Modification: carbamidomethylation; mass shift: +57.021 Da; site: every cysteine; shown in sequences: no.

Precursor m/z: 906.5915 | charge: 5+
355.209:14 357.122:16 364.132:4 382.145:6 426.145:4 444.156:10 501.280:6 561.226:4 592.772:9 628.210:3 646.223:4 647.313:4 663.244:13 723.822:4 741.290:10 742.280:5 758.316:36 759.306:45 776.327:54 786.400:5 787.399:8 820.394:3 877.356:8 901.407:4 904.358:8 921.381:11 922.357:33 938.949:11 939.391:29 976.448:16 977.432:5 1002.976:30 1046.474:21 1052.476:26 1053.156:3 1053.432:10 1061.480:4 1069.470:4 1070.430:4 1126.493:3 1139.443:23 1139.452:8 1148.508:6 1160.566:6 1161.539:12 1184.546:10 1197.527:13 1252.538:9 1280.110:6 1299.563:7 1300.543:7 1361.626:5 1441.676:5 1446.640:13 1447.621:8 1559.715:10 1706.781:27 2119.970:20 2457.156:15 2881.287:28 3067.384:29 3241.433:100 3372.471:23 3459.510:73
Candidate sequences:
1) EMNSSNLYMSMSSWCYTHSLDGAGLFLFDHAAEEYEHAK | confident, 99%
Modified residues: only the fixed ones | Formula: C198H282N50O65S4 | Precursor mass error: +0.7 ppm | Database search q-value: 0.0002 | Protein: Bacterial non-heme ferritin (ftnA, P52093) | Species: Helicobacter pylori | Residues whose order the peaks leave open: E1-N6, C15-T17, S19-L20, G22-A23, G24-L25, H30-A31, A32-E34, Y35-E36, H37-K39
Labelled peaks:
355.209 14 y(3)
357.122 16 b(3)-H2O
364.132 4 int YMS-H2O
382.145 6 int YMS
426.145 4 ?
444.156 10 b(4)-H2O
501.280 6 ?
561.226 4 ?
592.772 9 y(10)^2
628.210 3 ?
646.223 4 b(6)-NH3
647.313 4 y(5)
663.244 13 b(6)
723.822 4 y(12)^2
741.290 10 ?
742.280 5 ?
758.316 36 b(7)-H2O
759.306 45 b(7)-NH3
776.327 54 b(7)
786.400 5 ?
787.399 8 ?
820.394 3 ?
877.356 8 ?
901.407 4 ?
904.358 8 ?
921.381 11 b(8)-H2O
922.357 33 b(8)-NH3
938.949 11 y(16)^2
939.391 29 b(8)
976.448 16 y(8)
977.432 5 ?
1002.976 30 y(18)^2
1046.474 21 ?
1052.476 26 ?
1053.156 3 ?
1053.432 10 ?
1061.480 4 ?
1069.470 4 ?
1070.430 4 b(9)
1126.493 3 ?
1139.443 23 ?
1139.452 8 b(10)-H2O
1148.508 6 ?
1160.566 6 y(21)^2
1161.539 12 ?
1184.546 10 y(10)
1197.527 13 y(31)^3
1252.538 9 ?
1280.110 6 ?
1299.563 7 y(11)
1300.543 7 ?
1361.626 5 ?
1441.676 5 ?
1446.640 13 y(12)
1447.621 8 ?
1559.715 10 y(13)
1706.781 27 y(14)
2119.970 20 y(19)
2457.156 15 y(22)
2881.287 28 y(25)
3067.384 29 y(26)
3241.433 100 y(28)
3372.471 23 y(29)
3459.510 73 y(30)

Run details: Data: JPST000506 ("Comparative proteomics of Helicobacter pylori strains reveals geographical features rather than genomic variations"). Recorded for this sample: organism: Helicobacter pylori. Proteins were digested with trypsin.